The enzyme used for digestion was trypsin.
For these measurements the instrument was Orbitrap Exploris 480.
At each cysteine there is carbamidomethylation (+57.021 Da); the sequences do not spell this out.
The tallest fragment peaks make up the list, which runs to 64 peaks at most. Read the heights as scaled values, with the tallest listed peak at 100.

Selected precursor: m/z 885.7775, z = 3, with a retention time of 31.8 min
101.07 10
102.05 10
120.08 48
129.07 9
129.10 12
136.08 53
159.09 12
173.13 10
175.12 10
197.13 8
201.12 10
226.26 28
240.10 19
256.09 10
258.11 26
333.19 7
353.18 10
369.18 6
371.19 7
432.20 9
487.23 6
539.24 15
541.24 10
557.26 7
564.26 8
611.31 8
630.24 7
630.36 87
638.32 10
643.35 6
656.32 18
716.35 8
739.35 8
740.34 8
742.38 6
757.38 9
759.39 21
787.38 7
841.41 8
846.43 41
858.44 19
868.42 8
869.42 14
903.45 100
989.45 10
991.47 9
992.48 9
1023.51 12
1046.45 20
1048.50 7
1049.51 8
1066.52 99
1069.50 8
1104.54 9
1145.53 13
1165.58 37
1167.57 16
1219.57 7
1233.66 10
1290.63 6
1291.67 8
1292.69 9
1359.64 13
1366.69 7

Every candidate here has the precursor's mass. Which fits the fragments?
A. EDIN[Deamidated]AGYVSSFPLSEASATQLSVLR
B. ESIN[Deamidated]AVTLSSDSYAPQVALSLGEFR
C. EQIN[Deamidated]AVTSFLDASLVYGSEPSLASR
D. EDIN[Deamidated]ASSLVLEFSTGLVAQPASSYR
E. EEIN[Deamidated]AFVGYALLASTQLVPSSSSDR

Final answer: C, EQIN[Deamidated]AVTSFLDASLVYGSEPSLASR. Matches (b and y ions) = 1 for A, 2 for B, 17 for C, 2 for D and 1 for E.

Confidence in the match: 98%
Marked peaks: 175.12 is y1 | 333.19 is y3 | 630.36 is y6 | 759.39 is y7 | 846.43 is y8 | 903.45 is y9 | 1066.52 is y10 | 1165.58 is y11 | 258.11 is b2 | 371.19 is b3 | 557.26 is b5 | 656.32 is b6 | 757.38 is b7 | 991.47 is b9 | 1104.54 is b10 | 1219.57 is b11 | 1290.63 is b12 | 742.38 is y7-NH3 | 1048.50 is y10-H2O | 1049.51 is y10-NH3 | 240.10 is b2-H2O | 353.18 is b3-H2O | 539.24 is b5-H2O | 638.32 is b6-H2O | 739.35 is b7-H2O | 740.34 is b7-NH3 | 1359.64 is b13-H2O | 102.05 is a1 | 173.13 is VT-CO internal | 201.12 is VT internal | 101.07 is imm. Q | 120.08 is imm. F | 136.08 is imm. Y | 992.48 is b9 iso1